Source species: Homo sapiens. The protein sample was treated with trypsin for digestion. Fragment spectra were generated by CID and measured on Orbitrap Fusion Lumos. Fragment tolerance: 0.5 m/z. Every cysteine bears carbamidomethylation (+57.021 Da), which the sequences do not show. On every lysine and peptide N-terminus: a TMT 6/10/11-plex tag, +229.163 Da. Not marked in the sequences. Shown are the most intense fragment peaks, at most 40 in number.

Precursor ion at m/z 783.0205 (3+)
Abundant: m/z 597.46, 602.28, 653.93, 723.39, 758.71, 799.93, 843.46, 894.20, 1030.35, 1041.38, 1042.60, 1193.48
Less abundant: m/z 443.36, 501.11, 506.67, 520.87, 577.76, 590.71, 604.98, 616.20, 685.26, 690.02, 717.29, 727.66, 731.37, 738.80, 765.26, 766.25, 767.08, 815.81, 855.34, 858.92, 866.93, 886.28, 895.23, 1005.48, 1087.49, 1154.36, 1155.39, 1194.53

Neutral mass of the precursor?
2346.040 Da, where the mass equals 3 times (m/z − 1.00728).

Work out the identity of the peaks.
501.11 y3, 616.20 y4, 894.20 y6, 1041.38 y7, 1154.36 y8, 577.76 y8++, 731.37 y11++, 723.39 b5, 886.28 b6, 1030.35 b8, 1193.48 b9, 597.46 b9++, 653.93 b10++, 727.66 b11++, 1005.48 b15++, 506.67 b8-H2O++, 604.98 b10-H3PO4++, 895.23 y6 M+1, 1155.39 y8 M+1, 1194.53 b9 M+1

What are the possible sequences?
* AAS[Phospho]AIYSGYIFDYDYYR | highly likely
* AASAIY[Phospho]SGYIFDYDYYR | less likely

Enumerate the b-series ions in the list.
b5, b6, b8, b9, b10, b11 and b15.

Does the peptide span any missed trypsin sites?
It has none.

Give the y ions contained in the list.
y3, y4, y6, y7, y8 and y11.